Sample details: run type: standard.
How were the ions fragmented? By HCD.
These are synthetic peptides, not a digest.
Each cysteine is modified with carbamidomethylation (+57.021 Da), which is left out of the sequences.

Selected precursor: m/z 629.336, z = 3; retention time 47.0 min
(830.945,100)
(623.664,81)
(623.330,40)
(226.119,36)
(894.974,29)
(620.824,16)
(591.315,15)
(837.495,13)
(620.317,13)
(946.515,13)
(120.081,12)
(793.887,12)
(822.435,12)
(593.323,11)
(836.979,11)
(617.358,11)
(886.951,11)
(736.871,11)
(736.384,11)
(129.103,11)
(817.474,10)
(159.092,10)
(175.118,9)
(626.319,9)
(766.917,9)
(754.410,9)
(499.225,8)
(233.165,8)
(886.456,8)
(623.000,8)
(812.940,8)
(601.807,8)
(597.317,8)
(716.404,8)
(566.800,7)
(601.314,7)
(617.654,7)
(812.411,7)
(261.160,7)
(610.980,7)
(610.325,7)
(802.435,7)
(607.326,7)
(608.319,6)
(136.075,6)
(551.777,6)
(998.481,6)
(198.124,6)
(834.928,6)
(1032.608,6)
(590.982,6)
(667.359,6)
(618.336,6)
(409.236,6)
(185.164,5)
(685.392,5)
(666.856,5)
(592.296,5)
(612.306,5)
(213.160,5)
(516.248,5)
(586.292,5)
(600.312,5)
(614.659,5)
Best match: PQGATVSLWETVQKWR, probability 99%
PTMs: none; Chemical formula: C86H132N24O24; Observed mass: 1884.986 Da
Peak assignments: immonium W at 159.092, y1 at 175.118, a2 at 198.124, b2 at 226.119, y6++ at 409.236, internal SLWE at 516.248, y8++ at 566.800, y4 at 617.358, parent-NH3+++ at 623.664, y10++ at 666.856, y10++ iso1 at 667.359, b8 at 754.410, y12++ at 766.917, y13++ at 802.435, y6 at 817.474, y14-NH3++ at 822.435, y14++ at 830.945, y15-NH3++ at 886.456, y15-NH3++ iso1 at 886.951, y15++ at 894.974, y7 at 946.515